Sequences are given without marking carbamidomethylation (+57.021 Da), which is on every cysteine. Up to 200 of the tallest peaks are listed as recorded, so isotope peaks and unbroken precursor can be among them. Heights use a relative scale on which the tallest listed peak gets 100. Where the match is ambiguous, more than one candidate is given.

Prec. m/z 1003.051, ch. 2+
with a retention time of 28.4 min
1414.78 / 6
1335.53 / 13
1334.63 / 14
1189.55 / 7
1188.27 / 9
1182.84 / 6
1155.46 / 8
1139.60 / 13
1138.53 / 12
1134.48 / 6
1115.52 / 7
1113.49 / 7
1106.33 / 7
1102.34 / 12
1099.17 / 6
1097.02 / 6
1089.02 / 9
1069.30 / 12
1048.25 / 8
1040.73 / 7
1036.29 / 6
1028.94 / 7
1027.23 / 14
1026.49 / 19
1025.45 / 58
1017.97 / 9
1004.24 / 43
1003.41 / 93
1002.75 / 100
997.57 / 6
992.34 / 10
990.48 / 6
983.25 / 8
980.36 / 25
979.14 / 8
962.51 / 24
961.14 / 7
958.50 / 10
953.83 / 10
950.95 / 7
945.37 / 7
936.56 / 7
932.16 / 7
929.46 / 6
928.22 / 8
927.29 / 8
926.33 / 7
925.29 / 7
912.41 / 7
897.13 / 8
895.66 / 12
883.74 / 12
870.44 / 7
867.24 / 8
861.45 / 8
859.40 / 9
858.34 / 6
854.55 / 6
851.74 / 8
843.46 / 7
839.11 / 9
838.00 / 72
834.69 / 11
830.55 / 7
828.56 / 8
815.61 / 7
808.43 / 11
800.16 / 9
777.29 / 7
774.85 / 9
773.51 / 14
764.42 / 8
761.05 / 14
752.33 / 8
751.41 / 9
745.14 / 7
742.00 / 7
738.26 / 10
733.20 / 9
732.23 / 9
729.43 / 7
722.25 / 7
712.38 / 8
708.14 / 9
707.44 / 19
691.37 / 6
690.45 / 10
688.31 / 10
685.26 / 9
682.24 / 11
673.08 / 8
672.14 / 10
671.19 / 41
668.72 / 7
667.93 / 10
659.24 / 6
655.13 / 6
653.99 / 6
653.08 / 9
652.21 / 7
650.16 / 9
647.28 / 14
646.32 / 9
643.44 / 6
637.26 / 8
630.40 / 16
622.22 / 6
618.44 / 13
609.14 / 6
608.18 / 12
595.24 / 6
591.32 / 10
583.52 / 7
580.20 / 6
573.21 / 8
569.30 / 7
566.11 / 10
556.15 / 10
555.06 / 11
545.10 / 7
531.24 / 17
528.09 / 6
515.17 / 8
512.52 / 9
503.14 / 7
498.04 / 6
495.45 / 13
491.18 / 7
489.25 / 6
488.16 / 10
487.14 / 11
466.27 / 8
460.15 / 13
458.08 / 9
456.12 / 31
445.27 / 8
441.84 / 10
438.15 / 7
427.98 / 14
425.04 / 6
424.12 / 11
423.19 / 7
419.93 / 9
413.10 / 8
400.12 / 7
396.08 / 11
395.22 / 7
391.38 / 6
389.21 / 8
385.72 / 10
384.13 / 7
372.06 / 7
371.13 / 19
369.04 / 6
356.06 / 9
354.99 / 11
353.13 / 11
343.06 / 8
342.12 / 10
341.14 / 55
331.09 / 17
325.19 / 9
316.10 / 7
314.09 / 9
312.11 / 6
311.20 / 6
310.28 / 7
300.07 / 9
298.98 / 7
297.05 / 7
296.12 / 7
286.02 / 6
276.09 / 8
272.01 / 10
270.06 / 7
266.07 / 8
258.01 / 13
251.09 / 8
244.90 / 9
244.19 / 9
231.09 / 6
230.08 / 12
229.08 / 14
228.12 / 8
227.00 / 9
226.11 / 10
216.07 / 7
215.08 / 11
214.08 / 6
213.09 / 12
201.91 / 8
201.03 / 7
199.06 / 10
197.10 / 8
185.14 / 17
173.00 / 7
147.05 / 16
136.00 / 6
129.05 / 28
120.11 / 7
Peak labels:
mz,ion
147.05,y1 +K
276.09,y2 +E
389.21,y3 +L
460.15,y4 +A
531.24,y5 +A
729.43,y7 +VV
1025.45,y10 +PQA
1138.53,y11 +L
1334.63,y13 +PV
838.00,y17²⁺
216.07,b2 +SK
331.09,b3 +D
556.15,b6 +PGA
671.19,b7 +D
980.36,b10 +PVL
129.05,y1-H2O
712.38,y7-NH3
199.06,b2-NH3
314.09,b3-NH3
400.12,a4
672.14,b7 13C
1026.49,y10 13C
1335.53,y13 13C
Best hit: SKDPGADPVLPQAVVAALEK (high)
PTMs: none
Monoisotopic mass: 2004.0892 Da
Intensity explained: 19%
Backbone bonds with an ion: 12 of 19
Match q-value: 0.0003
Protein: Uncharacterized protein, isoform B (Dmel\CG10600, B7YZX6)
Location: 326-345
Order not fixed by the main ion series: S1-K2, P4-A6, P8-V9, P11-A13

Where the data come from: Species in the dataset: Drosophila melanogaster and Homo sapiens. The sample: strain: S2. The proteins were cleaved with trypsin. Spectra were acquired on Orbitrap Fusion. Low-resolution MS/MS; allow 0.5 m/z on fragment masses.